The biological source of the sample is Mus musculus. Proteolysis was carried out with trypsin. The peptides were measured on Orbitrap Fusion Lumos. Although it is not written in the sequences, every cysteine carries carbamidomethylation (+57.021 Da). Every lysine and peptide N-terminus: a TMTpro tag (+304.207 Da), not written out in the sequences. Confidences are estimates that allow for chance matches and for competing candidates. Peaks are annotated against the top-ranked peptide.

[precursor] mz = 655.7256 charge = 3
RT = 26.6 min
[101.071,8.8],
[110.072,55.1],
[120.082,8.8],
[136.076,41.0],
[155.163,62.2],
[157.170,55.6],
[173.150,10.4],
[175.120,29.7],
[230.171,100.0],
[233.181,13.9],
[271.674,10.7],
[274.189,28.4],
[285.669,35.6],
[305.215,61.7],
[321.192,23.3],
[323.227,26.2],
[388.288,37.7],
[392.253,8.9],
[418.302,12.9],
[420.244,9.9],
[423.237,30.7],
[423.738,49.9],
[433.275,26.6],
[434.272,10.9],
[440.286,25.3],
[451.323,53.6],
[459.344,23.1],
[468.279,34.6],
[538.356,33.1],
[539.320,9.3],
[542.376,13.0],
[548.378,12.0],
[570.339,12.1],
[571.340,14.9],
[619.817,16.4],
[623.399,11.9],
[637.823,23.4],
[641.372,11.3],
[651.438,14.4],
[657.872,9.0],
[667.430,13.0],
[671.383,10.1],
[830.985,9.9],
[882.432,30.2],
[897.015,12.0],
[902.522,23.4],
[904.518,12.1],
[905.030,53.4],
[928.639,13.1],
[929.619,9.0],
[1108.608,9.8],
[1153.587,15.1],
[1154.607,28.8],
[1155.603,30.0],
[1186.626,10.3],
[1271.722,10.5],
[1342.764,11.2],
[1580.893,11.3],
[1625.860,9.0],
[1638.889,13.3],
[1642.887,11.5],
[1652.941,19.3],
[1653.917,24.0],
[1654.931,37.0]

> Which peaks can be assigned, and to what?
451.323 → y1 +K
538.356 → y2 +S
651.438 → y3 +L
542.376 → y4^2 +K
468.279 → b1 +Y
539.320 → b2 +A
882.432 → b5 +NND
657.872 → b6^2 +K
440.286 → a1
136.076 → imm(Y)
305.215 → tag ion

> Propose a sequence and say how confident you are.
YANNDKLSK, probability 99%

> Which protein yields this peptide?
Large ribosomal subunit protein bL28m (Mrpl28, Q9D1B9), residues 91 to 99.

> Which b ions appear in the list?
b1, b2, b5 and b6.

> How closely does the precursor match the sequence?
The calculated m/z equals 655.7244; accordingly, the error equals +1.9 ppm.